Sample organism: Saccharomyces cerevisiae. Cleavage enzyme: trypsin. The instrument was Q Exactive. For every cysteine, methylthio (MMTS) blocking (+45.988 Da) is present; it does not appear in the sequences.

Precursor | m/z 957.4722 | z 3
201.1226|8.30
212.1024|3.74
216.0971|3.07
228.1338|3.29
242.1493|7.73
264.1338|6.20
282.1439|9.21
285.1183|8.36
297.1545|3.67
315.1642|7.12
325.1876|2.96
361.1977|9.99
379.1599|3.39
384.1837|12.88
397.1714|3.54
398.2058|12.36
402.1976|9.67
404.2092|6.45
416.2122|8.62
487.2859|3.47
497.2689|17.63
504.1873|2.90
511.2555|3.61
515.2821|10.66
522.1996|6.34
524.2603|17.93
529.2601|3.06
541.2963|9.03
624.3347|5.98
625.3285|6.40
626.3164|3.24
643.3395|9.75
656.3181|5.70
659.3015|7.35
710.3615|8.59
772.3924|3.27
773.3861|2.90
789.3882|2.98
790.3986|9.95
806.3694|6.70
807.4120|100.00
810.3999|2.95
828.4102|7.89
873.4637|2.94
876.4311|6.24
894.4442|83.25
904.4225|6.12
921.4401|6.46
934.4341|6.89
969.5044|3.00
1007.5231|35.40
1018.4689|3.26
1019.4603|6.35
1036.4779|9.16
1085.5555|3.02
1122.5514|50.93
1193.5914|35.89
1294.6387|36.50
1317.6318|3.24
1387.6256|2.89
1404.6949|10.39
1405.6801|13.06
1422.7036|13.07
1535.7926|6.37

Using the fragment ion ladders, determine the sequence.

At charge 3+, a precursor m/z of 957.4722 gives a neutral mass of 2869.395 Da.

y fragments, read from the C-terminus, starting with one water and one proton (19.018):
y2 361.1977: +342.1799 = possibly R + W (order not shown)
y3 524.2603: +163.0626 = Y
y5 710.3615: +186.1012 = possibly S + V (order not shown)
y6 807.4120: +97.0505 = P
y7 894.4442: +87.0322 = S
y8 1007.5231: +113.0789 = L/I
y9 1122.5514: +115.0283 = D
y10 1193.5914: +71.0400 = A
y11 1294.6387: +101.0473 = T
y12 1422.7036: +128.0649 = Q
y13 1535.7926: +113.0890 = L/I
The last y ion falls 1334.61 short of MH+, which corresponds to a gap (residues unknown)

Series: b; read from: N-terminus; start: a proton (1.007):
b2 201.1226: +200.1153 = possibly L/I + S, or T + V (order not shown)
b3 315.1642: +114.0416 = N
b4 416.2122: +101.0480 = T
b5 515.2821: +99.0699 = V
b6 643.3395: +128.0574 = Q
b7 790.3986: +147.0591 = F
b8 921.4401: +131.0415 = M
b9 1036.4779: +115.0378 = D

Across the two ladders, b 1036.4779 to the complement of y 1535.7926: 299.14 = a gap (residues unknown)

Partial sequence: <gap 200.1153>NTVQFMD<gap 299.14>LQTADLSP<gap 186.1012>Y<gap 342.1799>. Mass does not tell L from I, so L stands for either.

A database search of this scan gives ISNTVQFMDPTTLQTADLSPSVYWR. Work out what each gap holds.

Gap 200.1153 -> IS (200.116)
Gap 299.14 -> PTT (299.148)
Gap 186.1012 -> SV (186.100)
Gap 342.1799 -> WR (342.180)
The whole peptide comes to 2869.396 Da, against 2869.395 measured.

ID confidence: near certain
Fragment assignments: 201.1226 -> b(2), 216.0971 -> int(NT), 228.1338 -> int(VQ), 242.1493 -> int(LQ), 297.1545 -> b(3)-H2O, 315.1642 -> b(3), 361.1977 -> y(2), 398.2058 -> b(4)-H2O, 402.1976 -> int(SNTV), 404.2092 -> y(6)++, 416.2122 -> b(4), 487.2859 -> a(5), 497.2689 -> b(5)-H2O, 515.2821 -> b(5), 522.1996 -> int(QFMD), 524.2603 -> y(3), 541.2963 -> int(PTTLQ), 625.3285 -> b(6)-H2O, 626.3164 -> b(6)-NH3, 643.3395 -> b(6), 710.3615 -> y(5), 772.3924 -> b(7)-H2O, 773.3861 -> b(7)-NH3, 790.3986 -> b(7), 807.4120 -> y(6), 810.3999 -> y(14)-NH3++, 876.4311 -> y(7)-H2O, 894.4442 -> y(7), 904.4225 -> b(8)-NH3, 921.4401 -> b(8), 1007.5231 -> y(8), 1018.4689 -> b(9)-H2O, 1019.4603 -> b(9)-NH3, 1036.4779 -> b(9), 1122.5514 -> y(9), 1193.5914 -> y(10), 1294.6387 -> y(11), 1404.6949 -> y(12)-H2O, 1405.6801 -> y(12)-NH3, 1422.7036 -> y(12), 1535.7926 -> y(13)